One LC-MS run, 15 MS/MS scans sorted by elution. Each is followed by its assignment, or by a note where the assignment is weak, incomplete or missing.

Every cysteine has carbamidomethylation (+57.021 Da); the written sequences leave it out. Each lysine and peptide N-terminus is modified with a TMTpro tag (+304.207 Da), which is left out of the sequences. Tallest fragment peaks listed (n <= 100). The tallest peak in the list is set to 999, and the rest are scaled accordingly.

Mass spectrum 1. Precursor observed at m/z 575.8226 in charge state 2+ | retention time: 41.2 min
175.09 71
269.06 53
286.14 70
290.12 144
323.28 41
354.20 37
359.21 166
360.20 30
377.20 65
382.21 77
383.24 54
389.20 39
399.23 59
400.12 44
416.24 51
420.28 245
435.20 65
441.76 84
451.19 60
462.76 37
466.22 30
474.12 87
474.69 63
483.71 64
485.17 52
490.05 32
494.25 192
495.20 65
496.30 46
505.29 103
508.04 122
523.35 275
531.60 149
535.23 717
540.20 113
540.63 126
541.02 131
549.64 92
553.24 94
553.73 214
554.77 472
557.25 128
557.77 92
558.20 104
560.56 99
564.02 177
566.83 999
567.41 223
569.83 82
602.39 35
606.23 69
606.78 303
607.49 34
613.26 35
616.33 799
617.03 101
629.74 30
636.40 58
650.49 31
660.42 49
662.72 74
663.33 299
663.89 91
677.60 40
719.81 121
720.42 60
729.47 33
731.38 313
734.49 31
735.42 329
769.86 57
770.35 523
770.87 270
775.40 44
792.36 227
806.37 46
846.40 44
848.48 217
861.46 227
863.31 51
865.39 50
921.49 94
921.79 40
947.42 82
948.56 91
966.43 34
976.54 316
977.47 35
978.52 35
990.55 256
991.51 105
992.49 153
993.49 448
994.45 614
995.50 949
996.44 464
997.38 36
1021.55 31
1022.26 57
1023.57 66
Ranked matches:
- DDTVIQR	uncertain
Peak annotations: 566.83 parent-H2O++ | 616.33 y5 | 535.23 b2 | 735.42 b4 | 976.54 b6 | 731.38 y6 | 420.28 b1 | 848.48 b5 | 948.56 a6 | 175.09 y1 | 286.14 y2-NH3 | 399.23 y3-NH3 | 636.40 b3 | 416.24 y3 | 977.47 b6 13C

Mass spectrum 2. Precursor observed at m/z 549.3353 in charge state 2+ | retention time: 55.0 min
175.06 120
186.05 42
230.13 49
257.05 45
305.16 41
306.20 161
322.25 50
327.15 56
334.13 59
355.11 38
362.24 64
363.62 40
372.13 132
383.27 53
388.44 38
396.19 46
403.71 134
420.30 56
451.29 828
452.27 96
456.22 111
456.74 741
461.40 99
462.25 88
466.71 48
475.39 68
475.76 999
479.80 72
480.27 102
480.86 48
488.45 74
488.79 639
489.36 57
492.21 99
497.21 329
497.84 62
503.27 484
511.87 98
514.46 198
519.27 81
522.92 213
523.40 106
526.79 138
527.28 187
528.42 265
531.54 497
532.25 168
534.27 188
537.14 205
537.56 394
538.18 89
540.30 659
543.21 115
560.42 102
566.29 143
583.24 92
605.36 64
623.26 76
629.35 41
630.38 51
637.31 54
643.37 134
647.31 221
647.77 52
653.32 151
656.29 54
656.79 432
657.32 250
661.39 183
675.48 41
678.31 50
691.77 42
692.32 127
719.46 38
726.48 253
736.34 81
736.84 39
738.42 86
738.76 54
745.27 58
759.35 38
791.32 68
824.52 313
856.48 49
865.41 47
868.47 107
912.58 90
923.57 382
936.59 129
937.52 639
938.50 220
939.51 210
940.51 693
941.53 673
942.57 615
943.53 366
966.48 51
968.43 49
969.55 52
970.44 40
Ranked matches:
- GVVTYVR	favoured
Peak annotations: 540.30 parent-H2O++ | 923.57 b6 | 824.52 b5 | 661.39 b4 | 532.25 a3 | 643.37 b4-H2O | 175.06 y1 | 560.42 b3 | 461.40 b2 | 736.34 y6 | 362.24 b1 | 334.13 a1 | 420.30 y3-NH3 | 637.31 y5 | 719.46 y6-NH3

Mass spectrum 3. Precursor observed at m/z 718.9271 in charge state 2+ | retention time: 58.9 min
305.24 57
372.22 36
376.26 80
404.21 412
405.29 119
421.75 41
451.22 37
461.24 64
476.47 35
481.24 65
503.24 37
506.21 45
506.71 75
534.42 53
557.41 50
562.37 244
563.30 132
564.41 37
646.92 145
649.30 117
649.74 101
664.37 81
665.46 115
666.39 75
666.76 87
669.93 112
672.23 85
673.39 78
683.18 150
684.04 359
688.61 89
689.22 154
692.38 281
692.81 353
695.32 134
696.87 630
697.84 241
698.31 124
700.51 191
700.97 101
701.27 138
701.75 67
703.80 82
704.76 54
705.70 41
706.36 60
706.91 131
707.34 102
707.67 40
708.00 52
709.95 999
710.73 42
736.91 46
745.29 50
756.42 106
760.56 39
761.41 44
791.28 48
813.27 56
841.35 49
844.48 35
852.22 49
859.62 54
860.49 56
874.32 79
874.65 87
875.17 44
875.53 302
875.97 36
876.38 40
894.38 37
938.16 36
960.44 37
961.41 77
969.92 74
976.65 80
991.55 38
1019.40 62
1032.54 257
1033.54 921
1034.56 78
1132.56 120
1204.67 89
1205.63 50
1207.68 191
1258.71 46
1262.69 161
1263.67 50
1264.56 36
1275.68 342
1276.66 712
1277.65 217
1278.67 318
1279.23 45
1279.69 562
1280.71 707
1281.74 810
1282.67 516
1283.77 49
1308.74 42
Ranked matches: no peptide assigned

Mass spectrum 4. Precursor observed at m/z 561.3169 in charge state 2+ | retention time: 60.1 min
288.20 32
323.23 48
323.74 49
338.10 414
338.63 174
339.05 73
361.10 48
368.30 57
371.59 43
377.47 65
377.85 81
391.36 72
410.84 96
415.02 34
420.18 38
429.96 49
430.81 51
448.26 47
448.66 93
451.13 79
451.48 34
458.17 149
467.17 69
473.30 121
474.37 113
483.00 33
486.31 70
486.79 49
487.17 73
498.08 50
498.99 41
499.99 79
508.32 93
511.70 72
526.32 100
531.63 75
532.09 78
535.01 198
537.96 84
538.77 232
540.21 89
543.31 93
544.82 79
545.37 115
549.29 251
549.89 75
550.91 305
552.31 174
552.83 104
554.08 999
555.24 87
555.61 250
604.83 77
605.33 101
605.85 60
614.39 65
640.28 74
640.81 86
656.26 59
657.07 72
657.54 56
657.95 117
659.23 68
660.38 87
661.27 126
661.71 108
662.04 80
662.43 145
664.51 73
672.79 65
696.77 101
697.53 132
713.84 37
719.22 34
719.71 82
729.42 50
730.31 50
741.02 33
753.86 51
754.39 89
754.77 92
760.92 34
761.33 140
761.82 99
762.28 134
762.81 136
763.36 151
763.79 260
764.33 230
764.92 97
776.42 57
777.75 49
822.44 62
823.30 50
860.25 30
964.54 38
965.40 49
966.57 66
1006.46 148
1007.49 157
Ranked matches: not identified

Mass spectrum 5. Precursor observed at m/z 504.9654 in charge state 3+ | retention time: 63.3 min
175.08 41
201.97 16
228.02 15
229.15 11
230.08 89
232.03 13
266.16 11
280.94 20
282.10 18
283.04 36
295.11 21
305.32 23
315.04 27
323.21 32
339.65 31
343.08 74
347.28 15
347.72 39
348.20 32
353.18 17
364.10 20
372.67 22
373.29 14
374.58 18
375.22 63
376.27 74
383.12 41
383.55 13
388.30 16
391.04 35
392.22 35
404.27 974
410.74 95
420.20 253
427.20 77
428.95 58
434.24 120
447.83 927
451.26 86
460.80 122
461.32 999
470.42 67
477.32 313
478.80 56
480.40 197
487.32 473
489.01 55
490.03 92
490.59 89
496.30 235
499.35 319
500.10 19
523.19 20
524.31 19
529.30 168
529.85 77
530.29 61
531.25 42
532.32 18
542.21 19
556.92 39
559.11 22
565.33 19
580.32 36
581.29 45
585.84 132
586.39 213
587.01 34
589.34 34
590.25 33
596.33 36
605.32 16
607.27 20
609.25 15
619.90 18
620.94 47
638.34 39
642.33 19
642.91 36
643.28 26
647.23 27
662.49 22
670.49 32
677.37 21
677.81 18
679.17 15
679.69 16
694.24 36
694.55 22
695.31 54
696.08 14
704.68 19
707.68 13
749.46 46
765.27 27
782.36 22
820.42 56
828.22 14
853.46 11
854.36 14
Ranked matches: unassigned

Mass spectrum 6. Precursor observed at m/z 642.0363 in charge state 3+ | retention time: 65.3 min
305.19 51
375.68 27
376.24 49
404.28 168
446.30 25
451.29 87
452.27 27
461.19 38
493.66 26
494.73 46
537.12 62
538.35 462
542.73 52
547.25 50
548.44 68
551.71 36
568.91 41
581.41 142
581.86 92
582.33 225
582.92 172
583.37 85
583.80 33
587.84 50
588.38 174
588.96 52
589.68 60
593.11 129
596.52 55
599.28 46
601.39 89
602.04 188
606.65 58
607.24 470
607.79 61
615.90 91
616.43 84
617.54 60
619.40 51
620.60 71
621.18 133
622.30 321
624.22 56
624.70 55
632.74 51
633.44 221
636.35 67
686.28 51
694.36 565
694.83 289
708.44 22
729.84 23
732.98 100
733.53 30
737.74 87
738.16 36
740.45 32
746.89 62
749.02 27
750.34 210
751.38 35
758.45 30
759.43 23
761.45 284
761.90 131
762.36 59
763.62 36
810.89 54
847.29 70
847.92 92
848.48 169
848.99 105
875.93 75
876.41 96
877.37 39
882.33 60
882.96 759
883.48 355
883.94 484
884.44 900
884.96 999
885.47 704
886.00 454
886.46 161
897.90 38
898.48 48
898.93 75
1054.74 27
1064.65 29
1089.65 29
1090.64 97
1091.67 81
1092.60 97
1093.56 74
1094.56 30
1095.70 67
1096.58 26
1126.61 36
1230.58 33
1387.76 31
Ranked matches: unknown

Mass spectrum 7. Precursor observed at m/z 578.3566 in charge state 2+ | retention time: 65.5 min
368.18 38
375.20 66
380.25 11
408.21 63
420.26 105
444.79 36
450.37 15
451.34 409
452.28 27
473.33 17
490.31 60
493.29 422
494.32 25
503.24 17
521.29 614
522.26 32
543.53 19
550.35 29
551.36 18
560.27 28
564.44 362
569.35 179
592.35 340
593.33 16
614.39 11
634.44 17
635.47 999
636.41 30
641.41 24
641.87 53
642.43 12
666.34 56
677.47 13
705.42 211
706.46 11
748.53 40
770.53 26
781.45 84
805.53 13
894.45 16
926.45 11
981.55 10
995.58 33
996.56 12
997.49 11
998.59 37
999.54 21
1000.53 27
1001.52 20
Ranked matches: no peptide assigned

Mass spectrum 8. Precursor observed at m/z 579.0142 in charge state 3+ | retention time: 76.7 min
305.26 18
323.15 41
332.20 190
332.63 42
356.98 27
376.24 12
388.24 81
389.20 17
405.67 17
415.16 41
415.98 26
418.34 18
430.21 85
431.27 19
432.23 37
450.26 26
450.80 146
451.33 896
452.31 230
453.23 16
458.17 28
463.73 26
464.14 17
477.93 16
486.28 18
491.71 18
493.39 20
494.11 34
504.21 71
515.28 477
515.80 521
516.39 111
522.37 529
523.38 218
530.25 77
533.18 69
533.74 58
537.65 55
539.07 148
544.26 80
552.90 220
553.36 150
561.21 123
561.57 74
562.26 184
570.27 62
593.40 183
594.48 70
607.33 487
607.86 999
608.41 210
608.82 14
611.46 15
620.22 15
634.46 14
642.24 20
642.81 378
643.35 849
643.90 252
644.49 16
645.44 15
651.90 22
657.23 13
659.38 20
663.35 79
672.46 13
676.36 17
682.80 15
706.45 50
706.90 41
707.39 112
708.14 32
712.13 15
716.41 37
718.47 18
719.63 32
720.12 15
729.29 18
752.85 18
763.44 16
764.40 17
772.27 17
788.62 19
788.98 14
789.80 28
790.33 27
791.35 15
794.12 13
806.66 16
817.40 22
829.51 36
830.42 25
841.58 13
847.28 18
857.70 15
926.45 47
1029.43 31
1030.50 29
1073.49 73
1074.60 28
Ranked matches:
- NPAEIAELAAK	probable
Protein's organism: Streptomyces formicae
Peak annotations: 451.33 y1 | 643.35 b10++ | 522.37 y2 | 607.33 b9++ | 515.28 b7++ | 452.31 y1 13C | 523.38 y2 13C | 593.40 y3 | 450.80 b6++ | 594.48 y3 13C | 706.45 y4 | 716.41 b4 | 829.51 b5 | 1029.43 b7

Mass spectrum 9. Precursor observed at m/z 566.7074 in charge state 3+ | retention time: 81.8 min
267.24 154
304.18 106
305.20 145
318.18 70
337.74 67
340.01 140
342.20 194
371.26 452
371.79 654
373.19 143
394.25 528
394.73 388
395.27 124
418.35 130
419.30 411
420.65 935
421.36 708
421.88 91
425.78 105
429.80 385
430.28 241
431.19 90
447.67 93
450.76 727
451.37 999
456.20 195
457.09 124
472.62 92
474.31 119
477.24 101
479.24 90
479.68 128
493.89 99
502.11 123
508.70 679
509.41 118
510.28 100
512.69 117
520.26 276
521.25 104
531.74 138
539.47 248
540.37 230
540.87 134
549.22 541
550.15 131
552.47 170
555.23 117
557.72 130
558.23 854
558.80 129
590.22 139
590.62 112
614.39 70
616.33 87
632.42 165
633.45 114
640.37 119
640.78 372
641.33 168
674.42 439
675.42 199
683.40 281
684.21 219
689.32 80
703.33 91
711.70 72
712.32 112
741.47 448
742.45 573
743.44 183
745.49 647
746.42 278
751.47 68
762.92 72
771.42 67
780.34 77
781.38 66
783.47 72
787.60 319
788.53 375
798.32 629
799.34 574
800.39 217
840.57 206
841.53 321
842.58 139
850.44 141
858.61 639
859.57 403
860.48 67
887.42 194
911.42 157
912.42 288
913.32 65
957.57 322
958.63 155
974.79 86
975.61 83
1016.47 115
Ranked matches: no reliable match

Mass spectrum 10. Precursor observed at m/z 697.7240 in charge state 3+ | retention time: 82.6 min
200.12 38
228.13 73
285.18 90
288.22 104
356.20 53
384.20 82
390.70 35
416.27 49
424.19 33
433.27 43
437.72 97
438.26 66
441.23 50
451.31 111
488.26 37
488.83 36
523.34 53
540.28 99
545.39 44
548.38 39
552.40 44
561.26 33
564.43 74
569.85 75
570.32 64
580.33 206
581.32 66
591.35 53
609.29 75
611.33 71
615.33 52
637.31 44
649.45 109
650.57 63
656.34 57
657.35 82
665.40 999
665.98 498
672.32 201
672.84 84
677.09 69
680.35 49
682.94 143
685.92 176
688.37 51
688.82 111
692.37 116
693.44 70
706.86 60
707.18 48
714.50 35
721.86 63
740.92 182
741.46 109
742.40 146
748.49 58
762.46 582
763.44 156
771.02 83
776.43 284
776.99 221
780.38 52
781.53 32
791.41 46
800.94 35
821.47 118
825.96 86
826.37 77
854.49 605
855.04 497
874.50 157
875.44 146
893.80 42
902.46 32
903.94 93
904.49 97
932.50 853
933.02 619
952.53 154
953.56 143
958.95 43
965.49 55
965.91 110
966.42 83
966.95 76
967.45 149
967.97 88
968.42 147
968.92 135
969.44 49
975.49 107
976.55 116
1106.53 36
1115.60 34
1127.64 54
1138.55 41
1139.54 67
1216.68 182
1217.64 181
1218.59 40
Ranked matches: none found

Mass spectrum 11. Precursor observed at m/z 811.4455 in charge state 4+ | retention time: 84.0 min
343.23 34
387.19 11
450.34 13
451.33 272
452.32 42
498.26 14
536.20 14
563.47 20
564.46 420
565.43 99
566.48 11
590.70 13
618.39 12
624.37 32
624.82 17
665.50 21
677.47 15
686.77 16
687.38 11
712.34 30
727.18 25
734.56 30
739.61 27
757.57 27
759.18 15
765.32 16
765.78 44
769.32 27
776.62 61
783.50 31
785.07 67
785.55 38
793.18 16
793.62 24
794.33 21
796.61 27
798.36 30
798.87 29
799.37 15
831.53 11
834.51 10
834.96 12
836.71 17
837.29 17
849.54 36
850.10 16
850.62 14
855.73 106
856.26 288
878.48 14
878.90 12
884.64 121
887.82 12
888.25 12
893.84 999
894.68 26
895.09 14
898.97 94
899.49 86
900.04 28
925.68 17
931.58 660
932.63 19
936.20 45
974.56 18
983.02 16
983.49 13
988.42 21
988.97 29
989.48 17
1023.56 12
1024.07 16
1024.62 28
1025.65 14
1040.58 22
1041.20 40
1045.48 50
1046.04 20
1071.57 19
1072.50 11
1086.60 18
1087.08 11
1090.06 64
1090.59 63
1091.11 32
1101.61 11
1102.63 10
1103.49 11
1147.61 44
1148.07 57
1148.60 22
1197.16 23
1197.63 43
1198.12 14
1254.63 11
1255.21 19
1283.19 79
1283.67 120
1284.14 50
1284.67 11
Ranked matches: not identified

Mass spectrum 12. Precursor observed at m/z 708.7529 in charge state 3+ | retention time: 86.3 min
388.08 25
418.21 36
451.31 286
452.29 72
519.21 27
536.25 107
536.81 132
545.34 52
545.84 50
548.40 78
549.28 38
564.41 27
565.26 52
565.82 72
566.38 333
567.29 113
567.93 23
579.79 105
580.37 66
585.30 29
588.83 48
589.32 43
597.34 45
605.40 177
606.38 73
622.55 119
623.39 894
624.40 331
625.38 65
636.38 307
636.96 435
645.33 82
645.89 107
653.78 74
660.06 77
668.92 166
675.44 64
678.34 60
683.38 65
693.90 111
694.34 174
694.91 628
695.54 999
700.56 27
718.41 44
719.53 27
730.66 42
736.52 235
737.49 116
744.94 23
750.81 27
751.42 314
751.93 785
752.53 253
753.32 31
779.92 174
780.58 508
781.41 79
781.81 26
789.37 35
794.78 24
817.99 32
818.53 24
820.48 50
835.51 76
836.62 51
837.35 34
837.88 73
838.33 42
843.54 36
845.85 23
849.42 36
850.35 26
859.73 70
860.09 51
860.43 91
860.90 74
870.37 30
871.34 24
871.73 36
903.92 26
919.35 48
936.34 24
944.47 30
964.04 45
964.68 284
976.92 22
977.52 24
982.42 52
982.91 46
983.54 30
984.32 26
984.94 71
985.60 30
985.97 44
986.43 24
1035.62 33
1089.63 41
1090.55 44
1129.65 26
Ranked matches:
- AAGVSQATVSLVLGDK	probable
Peak annotations: 623.39 y3 | 751.93 b13++ | 694.91 b12++ | 566.38 y2 | 624.40 y3 13C | 636.38 b11-H2O++ | 451.31 y1 | 736.52 y4 | 605.40 y3-H2O | 779.92 b14++ | 737.49 y4 13C | 567.29 y2 13C | 536.25 b9-H2O++ | 579.79 b10-H2O++ | 835.51 y5 | 452.29 y1 13C | 836.62 y5 13C | 1089.63 b9 | 1035.62 y7

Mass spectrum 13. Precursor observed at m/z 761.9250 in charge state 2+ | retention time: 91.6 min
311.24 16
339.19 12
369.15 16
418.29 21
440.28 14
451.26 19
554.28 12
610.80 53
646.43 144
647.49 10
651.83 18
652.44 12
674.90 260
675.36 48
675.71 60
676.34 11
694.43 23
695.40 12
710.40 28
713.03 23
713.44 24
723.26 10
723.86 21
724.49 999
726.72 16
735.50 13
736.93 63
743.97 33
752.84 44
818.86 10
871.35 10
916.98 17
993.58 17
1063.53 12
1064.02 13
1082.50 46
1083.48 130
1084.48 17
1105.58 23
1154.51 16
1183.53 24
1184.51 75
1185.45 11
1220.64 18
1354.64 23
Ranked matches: no peptide assigned

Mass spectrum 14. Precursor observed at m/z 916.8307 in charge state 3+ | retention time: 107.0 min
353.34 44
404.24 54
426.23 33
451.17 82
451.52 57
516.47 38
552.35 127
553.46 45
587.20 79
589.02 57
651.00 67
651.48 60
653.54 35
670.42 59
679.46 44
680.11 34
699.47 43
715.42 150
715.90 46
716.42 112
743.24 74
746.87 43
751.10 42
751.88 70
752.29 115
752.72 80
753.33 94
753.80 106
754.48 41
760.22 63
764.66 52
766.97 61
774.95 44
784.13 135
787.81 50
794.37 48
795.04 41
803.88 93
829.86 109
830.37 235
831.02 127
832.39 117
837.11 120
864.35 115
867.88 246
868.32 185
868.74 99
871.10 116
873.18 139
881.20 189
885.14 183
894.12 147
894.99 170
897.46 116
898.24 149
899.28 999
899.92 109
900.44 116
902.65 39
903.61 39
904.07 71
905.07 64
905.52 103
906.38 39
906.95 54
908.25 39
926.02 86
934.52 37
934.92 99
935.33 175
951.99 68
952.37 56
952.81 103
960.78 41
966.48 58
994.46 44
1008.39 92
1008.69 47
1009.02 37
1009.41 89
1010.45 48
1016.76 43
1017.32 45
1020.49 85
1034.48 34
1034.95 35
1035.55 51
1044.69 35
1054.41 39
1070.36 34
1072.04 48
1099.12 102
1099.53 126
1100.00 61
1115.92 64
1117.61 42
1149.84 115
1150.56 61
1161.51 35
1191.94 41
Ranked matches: not identified

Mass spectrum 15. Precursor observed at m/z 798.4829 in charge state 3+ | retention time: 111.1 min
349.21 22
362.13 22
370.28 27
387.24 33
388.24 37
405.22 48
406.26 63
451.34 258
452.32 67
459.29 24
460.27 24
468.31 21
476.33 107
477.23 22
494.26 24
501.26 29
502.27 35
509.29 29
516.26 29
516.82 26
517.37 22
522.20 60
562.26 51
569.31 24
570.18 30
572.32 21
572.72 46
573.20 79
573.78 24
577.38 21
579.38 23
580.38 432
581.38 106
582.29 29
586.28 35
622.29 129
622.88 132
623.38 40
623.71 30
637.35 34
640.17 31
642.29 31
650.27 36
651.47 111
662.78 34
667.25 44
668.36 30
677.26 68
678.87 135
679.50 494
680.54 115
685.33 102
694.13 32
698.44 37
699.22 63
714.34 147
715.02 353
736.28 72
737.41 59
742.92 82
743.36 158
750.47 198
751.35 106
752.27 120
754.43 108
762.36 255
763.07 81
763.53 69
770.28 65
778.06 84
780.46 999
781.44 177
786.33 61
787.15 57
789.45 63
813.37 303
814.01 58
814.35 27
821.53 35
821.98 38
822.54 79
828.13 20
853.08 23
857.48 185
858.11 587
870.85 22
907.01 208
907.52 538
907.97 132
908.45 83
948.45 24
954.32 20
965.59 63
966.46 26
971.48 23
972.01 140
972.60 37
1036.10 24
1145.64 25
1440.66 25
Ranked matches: not identified

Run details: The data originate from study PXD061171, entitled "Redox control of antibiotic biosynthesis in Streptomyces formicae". The sample comes from Streptomyces formicae. Recorded for this sample: material: whole-cell biomass; medium: SFM agar; time: 5 days growth. Cleaved with trypsin. Note that the data were acquired on Orbitrap Eclipse with CID fragmentation. Fragments were measured at unit resolution, so match them within 0.5 m/z.